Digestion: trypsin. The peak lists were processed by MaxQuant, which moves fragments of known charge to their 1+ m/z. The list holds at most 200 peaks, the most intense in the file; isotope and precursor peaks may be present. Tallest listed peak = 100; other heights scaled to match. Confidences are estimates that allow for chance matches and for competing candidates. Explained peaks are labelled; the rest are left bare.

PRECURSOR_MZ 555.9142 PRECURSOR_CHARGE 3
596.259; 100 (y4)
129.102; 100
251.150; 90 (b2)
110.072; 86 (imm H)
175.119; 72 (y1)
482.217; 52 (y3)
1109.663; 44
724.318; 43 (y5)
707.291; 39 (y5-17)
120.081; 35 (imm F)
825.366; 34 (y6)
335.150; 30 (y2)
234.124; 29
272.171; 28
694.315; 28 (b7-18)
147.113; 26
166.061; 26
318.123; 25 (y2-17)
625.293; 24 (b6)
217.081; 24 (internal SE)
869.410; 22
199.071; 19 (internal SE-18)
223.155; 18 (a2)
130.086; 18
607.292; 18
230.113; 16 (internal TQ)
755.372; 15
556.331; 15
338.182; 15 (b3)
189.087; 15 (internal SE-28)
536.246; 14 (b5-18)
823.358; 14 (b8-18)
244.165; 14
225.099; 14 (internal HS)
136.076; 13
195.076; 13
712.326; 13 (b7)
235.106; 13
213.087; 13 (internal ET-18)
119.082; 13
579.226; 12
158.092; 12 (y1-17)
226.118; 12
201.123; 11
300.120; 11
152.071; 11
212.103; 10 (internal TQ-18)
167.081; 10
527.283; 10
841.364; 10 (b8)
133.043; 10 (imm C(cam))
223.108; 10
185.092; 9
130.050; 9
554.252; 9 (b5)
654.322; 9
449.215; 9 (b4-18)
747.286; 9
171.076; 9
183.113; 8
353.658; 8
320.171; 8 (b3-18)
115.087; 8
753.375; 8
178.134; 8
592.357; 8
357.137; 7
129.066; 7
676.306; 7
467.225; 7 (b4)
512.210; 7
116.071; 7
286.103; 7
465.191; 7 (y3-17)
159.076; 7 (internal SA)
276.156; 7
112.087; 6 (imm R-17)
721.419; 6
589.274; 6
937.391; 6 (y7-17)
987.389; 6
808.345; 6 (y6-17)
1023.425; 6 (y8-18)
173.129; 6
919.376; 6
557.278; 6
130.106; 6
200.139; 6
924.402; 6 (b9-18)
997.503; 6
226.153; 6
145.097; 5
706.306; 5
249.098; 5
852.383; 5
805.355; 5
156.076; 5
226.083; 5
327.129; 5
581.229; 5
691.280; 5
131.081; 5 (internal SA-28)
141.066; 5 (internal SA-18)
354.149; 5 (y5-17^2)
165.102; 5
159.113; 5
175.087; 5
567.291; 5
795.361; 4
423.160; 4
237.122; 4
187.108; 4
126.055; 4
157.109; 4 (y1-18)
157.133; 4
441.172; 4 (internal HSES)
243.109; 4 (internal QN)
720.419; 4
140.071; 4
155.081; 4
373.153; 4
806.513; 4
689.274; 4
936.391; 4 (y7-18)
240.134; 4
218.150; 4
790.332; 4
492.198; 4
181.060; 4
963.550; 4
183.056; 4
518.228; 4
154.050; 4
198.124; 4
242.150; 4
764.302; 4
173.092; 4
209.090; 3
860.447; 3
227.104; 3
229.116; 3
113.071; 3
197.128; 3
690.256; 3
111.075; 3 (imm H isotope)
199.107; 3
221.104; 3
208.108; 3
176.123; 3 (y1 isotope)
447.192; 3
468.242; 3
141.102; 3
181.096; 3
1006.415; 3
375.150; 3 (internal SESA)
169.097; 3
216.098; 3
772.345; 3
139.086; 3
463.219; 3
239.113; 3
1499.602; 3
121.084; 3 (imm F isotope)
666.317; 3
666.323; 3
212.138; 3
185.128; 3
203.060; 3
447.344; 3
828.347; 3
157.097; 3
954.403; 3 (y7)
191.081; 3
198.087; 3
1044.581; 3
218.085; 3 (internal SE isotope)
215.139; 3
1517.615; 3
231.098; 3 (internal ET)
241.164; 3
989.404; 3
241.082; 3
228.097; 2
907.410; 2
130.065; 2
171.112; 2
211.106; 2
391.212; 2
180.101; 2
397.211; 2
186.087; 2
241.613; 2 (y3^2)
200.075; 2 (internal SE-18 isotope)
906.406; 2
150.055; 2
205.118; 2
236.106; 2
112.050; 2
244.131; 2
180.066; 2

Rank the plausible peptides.
LHSESASETQNFC[Carbamidomethyl]R
Estimated probability: 0.99